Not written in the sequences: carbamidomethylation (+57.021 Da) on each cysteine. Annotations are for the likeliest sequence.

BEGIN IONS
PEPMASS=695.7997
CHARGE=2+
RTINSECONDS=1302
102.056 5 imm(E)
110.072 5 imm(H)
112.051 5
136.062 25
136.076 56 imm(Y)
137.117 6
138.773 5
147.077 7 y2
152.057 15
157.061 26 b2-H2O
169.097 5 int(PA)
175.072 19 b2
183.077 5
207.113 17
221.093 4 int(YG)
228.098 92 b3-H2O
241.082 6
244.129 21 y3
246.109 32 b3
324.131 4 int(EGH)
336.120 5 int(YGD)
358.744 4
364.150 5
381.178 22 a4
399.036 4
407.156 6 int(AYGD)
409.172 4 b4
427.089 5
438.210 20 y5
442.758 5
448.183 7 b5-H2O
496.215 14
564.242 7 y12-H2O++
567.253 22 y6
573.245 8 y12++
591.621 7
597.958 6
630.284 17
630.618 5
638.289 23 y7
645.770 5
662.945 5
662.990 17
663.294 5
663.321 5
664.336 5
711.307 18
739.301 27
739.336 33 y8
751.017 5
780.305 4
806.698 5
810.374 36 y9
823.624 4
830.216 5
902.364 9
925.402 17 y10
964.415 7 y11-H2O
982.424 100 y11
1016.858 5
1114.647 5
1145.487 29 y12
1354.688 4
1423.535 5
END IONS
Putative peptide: SSAYGDATAEGHPAG
Match probability: 99%
Also possible: none
Elemental formula: C57H83N17O24 | Intensity explained: 68% | Backbone bonds with an ion: 11 of 14 | Protein: E3 ubiquitin-protein ligase UBR4 (UBR4, Q5T4S7) | Protein positions: 2915-2929 | Organism: Homo sapiens | Stretches of unproven order: G11-H12, A14-G15

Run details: Species: Homo sapiens. Conditions of this sample: strain: SH-SY5Y; material: cells; genotype: tetracycline-inducible TrkA expression, induced; treatment: NGF with and without cycloheximide, unstimulated control (SILAC mix); method: Q Exactive, triple SILAC labelling; extract: phosphopeptides, SCX fractionation and TiO2 enrichment; silac time points: 0 min, 120 min, 120 min with cycloheximide; fraction: SCX S07_S08. Fragmentation technique: HCD.